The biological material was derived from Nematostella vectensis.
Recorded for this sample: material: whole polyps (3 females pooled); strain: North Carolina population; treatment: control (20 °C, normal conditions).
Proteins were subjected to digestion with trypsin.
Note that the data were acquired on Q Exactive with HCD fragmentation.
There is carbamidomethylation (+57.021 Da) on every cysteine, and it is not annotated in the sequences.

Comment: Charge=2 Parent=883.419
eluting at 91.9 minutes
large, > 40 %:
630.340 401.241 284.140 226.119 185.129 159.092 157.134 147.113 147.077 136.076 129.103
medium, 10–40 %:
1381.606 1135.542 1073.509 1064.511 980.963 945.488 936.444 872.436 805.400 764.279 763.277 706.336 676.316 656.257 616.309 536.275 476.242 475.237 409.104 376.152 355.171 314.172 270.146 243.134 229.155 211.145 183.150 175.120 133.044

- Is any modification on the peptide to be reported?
  No, nothing to report.

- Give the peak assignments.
  y1-18: 129.103
y1: 147.113
a2: 157.134
b2: 185.129
b3: 314.172
y6: 706.336
y7: 805.400
y8: 936.444
y9: 1064.511
y10: 1135.542
y12: 1381.606

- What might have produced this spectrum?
  1. AIEADMAQMVQENTSK - 99%

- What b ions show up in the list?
  b2 and b3.

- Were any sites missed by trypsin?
  No site was missed.

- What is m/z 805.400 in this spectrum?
  Peak m/z 805.400 -> y7: the last 7 residues (VQENTSK), charge 1+.